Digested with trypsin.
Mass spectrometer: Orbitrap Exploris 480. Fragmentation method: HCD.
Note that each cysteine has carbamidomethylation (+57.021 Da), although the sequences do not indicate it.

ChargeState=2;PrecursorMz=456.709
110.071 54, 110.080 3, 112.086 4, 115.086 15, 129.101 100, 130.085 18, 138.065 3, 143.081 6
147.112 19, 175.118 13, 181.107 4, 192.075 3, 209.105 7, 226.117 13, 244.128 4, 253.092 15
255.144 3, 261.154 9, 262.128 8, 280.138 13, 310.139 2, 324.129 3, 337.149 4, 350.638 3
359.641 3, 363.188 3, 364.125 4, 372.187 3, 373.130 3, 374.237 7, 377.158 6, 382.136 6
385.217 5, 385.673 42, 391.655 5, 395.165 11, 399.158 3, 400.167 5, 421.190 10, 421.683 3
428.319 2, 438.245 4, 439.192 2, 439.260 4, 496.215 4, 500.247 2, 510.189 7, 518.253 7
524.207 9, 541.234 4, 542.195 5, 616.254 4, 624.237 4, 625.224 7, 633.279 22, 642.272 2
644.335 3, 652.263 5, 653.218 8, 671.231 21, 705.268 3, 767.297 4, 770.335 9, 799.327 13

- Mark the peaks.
  147.11: y1 +K
261.15: y2 +N
518.25: y4 +EQ
633.28: y5 +D
770.34: y6 +H
385.67: y6^2
421.19: y7^2 +A
143.08: b2 +AA
280.14: b3 +H
395.17: b4 +D
524.21: b5 +E
652.26: b6 +Q
129.10: y1-H2O
130.09: y1-NH3
244.13: y2-NH3
372.19: y3-NH3
500.25: y4-H2O
616.25: y5-NH3
262.13: b3-H2O
377.16: b4-H2O
115.09: a2
496.22: a5
253.09: int(HD)
324.13: int(AHD)
364.13: int(HDE-H2O)
373.13: int(DEQ)
382.14: int(HDE)
510.19: int(HDEQ)
110.07: imm. H

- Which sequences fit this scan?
  AAHDEQNK
Confidence: high

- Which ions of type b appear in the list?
  b2, b3, b4, b5 and b6.